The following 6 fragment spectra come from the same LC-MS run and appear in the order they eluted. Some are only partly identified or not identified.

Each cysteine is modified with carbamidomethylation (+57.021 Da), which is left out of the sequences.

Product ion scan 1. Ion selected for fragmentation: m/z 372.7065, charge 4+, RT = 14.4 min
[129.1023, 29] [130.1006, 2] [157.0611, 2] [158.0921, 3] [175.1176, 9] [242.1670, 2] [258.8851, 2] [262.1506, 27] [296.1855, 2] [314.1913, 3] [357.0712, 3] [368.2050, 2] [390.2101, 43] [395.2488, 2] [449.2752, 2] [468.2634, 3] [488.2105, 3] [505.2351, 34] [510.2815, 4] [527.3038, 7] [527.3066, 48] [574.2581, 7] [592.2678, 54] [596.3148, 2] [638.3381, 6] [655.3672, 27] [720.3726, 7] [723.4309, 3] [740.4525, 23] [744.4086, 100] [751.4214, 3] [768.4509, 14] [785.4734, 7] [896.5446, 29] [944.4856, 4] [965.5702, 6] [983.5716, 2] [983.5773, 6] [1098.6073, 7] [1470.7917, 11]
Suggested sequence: unknown

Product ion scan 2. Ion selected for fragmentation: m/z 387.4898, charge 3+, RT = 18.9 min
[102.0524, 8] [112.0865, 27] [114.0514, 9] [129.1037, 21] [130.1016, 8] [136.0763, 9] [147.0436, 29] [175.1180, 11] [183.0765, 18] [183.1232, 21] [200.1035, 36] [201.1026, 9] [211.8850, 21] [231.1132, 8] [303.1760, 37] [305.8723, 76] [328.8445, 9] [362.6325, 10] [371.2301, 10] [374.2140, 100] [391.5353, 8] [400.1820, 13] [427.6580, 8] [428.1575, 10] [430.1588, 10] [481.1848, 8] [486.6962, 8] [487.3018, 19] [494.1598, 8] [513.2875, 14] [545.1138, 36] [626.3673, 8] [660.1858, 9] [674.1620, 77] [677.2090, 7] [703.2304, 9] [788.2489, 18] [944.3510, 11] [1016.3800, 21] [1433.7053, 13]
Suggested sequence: unknown

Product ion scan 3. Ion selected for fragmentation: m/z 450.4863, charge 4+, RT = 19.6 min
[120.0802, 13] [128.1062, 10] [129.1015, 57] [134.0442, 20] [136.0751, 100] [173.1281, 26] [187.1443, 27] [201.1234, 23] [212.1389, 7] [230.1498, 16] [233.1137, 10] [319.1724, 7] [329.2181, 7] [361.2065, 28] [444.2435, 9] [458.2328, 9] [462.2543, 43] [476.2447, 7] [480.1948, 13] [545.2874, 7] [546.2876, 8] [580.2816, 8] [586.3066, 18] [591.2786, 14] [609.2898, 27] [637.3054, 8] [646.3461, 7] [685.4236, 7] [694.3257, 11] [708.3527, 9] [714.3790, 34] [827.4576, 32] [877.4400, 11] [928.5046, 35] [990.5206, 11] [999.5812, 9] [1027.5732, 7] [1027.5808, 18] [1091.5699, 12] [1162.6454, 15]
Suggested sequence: unidentified

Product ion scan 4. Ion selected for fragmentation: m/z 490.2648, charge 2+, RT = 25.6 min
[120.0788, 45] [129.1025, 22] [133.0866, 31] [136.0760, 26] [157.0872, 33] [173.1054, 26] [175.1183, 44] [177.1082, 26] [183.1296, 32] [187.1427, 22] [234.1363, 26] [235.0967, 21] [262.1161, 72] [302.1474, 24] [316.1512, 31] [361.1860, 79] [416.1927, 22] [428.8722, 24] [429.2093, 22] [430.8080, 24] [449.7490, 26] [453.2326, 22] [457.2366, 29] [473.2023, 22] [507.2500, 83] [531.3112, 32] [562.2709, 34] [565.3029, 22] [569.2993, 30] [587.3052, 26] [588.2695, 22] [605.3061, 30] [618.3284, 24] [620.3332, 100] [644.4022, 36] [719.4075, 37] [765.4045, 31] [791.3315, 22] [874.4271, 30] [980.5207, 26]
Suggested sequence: no peptide assigned

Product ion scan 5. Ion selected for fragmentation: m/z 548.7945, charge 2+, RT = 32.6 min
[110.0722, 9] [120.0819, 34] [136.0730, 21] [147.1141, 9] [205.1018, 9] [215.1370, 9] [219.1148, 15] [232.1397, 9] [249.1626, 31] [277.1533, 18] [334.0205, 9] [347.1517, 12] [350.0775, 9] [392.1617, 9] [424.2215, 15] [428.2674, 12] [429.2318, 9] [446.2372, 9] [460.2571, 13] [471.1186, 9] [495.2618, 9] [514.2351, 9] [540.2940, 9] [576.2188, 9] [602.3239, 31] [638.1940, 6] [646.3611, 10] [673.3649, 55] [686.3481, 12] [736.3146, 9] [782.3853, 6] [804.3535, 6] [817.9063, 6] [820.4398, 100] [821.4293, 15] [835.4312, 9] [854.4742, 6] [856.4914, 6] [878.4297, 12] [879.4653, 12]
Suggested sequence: YLFAGVVDGR
Match confidence: favoured
Peak labels:
820.44 y8
673.36 y7
120.08 immonium F
249.16 a2
602.32 y6
136.07 immonium Y
277.15 b2
219.11 int. FA
424.22 b3
232.14 y2
446.24 y4
495.26 b4

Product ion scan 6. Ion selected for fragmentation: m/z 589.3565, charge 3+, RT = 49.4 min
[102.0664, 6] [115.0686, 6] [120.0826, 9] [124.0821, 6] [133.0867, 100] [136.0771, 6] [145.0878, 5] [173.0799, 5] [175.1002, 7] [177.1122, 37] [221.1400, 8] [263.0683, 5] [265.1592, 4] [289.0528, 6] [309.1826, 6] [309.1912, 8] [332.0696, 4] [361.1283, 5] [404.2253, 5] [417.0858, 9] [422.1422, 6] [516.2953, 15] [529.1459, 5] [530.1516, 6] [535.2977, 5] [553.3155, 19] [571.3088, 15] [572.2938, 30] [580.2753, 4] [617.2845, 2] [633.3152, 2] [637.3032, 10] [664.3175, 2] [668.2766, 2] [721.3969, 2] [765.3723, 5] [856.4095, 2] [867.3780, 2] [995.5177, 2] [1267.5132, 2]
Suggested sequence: unassigned

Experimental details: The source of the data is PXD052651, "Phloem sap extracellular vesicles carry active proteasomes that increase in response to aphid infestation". Taxon: Cucumis melo var. momordica. Digestion enzyme: trypsin. Source instrument: TripleTOF 5600.